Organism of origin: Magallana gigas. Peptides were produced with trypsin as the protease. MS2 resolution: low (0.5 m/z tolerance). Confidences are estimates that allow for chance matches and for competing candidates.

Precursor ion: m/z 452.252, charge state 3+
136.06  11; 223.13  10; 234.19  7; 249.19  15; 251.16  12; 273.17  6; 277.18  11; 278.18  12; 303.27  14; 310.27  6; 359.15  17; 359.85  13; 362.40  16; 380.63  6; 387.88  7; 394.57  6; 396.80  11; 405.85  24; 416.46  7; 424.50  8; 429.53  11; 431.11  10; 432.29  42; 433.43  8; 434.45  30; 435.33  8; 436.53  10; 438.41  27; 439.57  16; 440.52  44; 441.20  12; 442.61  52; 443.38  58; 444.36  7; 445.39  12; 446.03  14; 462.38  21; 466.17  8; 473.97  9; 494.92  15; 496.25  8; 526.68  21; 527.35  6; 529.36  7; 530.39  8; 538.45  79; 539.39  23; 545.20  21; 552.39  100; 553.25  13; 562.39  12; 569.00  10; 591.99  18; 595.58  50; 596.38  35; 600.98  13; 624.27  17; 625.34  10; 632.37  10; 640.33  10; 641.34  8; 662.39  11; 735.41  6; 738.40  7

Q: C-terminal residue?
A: Residue: arginine (R).

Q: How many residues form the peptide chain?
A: Its length is 12 residues.

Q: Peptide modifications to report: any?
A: Negative.

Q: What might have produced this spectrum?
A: RPIVEQSLEAGR 99%

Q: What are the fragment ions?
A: y5++ at 273.17 | y3 at 303.27 | b6++ at 362.40 | y7++ at 380.63 | b7++ at 405.85 | y4 at 432.29 | y4 M+1 at 433.43 | y8++ at 445.39 | b8++ at 462.38 | y9++ at 494.92 | y5 at 545.20 | b10++ at 562.39 | b5 at 595.58 | y6 at 632.37

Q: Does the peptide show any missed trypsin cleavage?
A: None.

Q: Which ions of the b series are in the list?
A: b5, b6, b7, b8 and b10.

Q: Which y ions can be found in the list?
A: y3, y4, y5, y6, y7, y8 and y9.

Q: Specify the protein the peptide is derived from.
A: Dystrophin (A0A8W8JFQ6), residues 2937 to 2948 (shared; other genes: 1).